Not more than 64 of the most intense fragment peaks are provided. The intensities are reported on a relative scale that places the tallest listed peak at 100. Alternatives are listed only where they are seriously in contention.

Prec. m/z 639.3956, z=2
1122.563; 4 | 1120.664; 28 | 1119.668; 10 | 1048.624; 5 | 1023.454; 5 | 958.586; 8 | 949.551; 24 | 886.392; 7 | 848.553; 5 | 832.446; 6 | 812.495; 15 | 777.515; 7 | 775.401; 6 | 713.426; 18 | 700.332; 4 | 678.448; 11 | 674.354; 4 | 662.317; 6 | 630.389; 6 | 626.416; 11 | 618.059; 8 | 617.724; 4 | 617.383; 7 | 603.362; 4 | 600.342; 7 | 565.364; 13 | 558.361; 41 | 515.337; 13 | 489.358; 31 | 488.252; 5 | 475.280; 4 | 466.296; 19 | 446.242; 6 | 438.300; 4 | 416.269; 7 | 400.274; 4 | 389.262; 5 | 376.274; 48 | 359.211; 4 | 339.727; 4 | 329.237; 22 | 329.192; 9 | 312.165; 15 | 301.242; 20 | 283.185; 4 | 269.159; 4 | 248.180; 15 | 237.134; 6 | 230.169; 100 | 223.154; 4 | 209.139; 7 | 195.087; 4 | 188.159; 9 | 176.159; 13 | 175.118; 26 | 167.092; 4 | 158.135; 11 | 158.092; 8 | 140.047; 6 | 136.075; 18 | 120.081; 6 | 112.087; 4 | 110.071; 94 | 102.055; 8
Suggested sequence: (+229.16)-VHVIVATPGR, 0.99
Molecular formula: C55[13C]4H101N16[15N]O14 | Mass error: -4.1 ppm | Cleavages seen: 8 of 9 | Precursor neutral mass: 1276.777 Da
Fragment annotation: cleaved tag = 230.169 | immonium H = 110.071 | y1 = 175.118 | y9 = 949.551 | b1 = 329.237 | a1 = 301.242 | b2 = 466.296 | y7 = 713.426 | y8 = 812.495 | y3-NH3 = 312.165 | b3 = 565.364 | b4 = 678.448 | y3 = 329.192 | y1-NH3 = 158.092 | y6 = 600.342 | b5 = 777.515 | precursor-H2O 2+ = 630.389 | b6 = 848.553 | b5 2+ = 389.262 | immonium R-NH3 = 112.087 | y9 2+ = 475.280 | a2 = 438.300

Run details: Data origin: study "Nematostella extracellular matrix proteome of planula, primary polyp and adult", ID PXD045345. The sample comes from Nematostella vectensis. The sample: material: decellularized mesoglea (extracellular matrix). The protein sample was treated with trypsin for digestion. The measurements were made on Q Exactive.